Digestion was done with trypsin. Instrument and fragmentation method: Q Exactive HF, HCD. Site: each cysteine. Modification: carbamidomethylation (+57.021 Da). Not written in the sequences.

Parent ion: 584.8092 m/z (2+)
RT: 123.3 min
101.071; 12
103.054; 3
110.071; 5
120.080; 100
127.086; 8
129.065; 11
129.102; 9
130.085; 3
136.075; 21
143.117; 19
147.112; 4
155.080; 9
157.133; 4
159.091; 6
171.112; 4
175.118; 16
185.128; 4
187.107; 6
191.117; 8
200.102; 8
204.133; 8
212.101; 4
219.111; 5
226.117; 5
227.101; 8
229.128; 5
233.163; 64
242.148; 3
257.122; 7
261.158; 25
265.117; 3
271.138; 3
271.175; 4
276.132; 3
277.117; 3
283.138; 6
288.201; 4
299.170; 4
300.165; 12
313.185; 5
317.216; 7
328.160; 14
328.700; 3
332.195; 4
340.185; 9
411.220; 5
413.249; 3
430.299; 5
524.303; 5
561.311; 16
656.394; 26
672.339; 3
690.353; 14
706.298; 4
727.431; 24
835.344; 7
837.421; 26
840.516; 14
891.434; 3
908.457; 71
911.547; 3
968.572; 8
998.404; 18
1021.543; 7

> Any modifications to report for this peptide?
The answer is no.

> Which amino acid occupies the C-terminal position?
R, that is, arginine.

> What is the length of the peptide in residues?
It has 9 residues.

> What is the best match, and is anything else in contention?
FLAFESWLR
Confidence in the match: 99%

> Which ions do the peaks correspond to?
120.08 Imm-F, 157.13 int LA-CO, 159.09 Imm-W, 175.12 y1, 185.13 int LA, 191.12 int AF-CO, 219.11 int AF, 233.16 a2, 261.16 b2, 271.18 y2-NH3, 277.12 int FE, 288.20 y2, 332.20 b3, 561.31 y4, 672.34 y5-H2O, 690.35 y5, 837.42 y6, 891.43 y7-NH3, 908.46 y7, 1021.54 y8

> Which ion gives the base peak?
m/z 120.080 is assigned as Imm-F, that is, the immonium ion of phenylalanine.

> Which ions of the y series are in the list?
y1, y2, y4, y5, y6, y7 and y8.

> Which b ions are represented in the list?
b2 and b3.